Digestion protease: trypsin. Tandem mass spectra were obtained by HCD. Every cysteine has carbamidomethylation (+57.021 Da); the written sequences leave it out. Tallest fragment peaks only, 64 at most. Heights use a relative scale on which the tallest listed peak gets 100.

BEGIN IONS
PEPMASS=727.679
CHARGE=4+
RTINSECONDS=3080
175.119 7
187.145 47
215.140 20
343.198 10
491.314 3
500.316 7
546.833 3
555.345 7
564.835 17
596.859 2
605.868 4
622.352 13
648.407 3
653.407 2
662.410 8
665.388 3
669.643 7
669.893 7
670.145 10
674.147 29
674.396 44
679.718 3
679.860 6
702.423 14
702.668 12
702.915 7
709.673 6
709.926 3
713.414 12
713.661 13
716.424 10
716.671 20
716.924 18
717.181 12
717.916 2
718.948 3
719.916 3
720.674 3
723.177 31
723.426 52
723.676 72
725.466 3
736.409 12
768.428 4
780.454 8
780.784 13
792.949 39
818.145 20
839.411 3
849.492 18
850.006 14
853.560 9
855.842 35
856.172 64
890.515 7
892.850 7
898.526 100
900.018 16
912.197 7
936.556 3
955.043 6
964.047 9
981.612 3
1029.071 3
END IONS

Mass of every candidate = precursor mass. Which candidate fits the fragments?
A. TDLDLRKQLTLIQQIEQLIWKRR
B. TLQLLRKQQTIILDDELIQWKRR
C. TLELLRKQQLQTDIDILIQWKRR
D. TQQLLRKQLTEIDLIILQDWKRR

(B)
A count of matched b and y ions gives 6 for A, 26 for B, 5 for C and 6 for D.

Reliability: secure, 99%
Ions assigned: y1 = 175.12; a2 = 187.15; b2 = 215.14; b3 = 343.20; b8^2+ = 491.31; y7^2+ = 500.32; b9-NH3^2+ = 546.83; b9^2+ = 555.35; y8^2+ = 564.84; b10-H2O^2+ = 596.86; b10^2+ = 605.87; y9^2+ = 622.35; b11-H2O^2+ = 653.41; b11^2+ = 662.41; y21^4+ = 674.15; y21^4+ 13C = 674.40; y10^2+ = 679.86; b12^2+ = 718.95; prec-H2O^4+ = 723.18; prec-NH3^4+ = 723.43; prec-NH3^4+ 13C = 723.68; b6 = 725.47; y11^2+ = 736.41; y18^3+ = 780.45; y18^3+ 13C = 780.78; y12^2+ = 792.95; y19^3+ = 818.15; y13^2+ = 849.49; b7 = 853.56; y20^3+ = 855.84; y20^3+ 13C = 856.17; b15^2+ = 890.52; y21^3+ = 898.53; y14^2+ = 900.02; b16^2+ = 955.04; y15^2+ = 964.05; b8 = 981.61